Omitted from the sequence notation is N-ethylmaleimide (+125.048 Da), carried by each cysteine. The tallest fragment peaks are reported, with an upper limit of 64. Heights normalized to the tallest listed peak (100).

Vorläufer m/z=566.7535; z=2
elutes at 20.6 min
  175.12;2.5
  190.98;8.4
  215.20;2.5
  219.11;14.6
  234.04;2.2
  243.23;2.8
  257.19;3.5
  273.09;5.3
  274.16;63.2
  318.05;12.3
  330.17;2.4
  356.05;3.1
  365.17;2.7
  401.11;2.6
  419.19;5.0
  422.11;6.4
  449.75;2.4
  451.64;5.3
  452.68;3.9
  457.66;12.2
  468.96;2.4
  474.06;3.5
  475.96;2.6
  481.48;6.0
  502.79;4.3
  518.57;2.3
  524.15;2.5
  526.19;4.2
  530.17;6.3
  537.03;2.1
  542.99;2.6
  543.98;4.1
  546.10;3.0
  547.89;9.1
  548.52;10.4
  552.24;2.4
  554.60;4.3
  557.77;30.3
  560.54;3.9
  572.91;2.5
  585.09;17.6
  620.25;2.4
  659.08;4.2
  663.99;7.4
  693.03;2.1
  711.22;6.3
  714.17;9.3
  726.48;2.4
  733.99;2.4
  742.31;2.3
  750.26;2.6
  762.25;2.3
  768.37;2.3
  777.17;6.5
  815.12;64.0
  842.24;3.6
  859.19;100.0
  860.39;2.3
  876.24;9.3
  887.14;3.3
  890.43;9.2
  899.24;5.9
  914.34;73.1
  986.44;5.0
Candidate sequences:
  SMVTEYGMSK (99%)
Modified residues: none | Calculated mass: 1131.4940 Da | Mass error: -1.4 ppm | Neutral mass: 1131.492 Da
Labelled peaks: y2 at 234.04 | y3 at 365.17 | y4 at 422.11 | y5 at 585.09 | y6 at 714.17 | y7 at 815.12 | y8 at 914.34 | y8^2 at 457.66 | b2 at 219.11 | b3 at 318.05 | b4 at 419.19 | b5 at 547.89 | b6 at 711.22 | b7 at 768.37 | b8 at 899.24 | b9 at 986.44 | b4-H2O at 401.11 | b5-H2O at 530.17 | b7-H2O at 750.26 | a2 at 190.98 | precursor-H2O^2 at 557.77

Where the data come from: The peptides come from proteins digested with trypsin. Mass spectrometer Orbitrap Fusion Lumos, fragmentation CID. Fragment tolerance: 0.5 m/z.